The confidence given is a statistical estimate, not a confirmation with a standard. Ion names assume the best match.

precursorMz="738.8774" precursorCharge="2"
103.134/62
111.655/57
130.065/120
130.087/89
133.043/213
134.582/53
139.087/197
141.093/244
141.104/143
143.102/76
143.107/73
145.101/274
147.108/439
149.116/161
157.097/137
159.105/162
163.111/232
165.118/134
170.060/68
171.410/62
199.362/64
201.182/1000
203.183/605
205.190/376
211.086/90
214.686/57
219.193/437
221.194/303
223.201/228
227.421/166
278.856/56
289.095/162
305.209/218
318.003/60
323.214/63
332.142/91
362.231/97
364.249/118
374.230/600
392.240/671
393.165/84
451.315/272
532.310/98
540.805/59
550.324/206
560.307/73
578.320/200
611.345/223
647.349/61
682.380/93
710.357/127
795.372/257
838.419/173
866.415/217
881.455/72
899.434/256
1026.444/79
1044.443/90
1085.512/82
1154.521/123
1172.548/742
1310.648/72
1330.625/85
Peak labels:
ion	m/z
C(cam) immonium	133.043
internal C[Carbamidomethyl]GA	289.095
tag ion	305.209
a1	364.249
b1	392.240
y1	451.315
a2	550.324
b2-H2O	560.307
b2	578.320
y2	611.345
y3	682.380
a3	710.357
b4	795.372
a5	838.419
b5	866.415
y5	899.434
b6	1026.444
y6	1085.512
Proposed peptides:
- [iTRAQ8plex]-SWC[Carbamidomethyl]GAC[Carbamidomethyl]K[iTRAQ8plex] | 98%
Explained intensity: 30%
Backbone bonds with an ion: 5 of 6
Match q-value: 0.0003
Protein match: Thioredoxin domain-containing protein 12 (TXNDC12, A0A452FI81)
Protein positions: 64-70
Species: Capra hircus

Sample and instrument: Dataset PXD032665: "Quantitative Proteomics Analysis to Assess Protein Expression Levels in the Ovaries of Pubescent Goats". Organism: Capra hircus. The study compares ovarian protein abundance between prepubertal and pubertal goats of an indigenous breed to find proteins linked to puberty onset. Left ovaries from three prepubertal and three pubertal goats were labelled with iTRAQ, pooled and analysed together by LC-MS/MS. Recorded for this sample: strain: Anhui white goat; material: ovary; itraq mix: prepubertal and pubertal ovaries. Proteins were subjected to digestion with trypsin. The mass spectrometer was Q Exactive HF.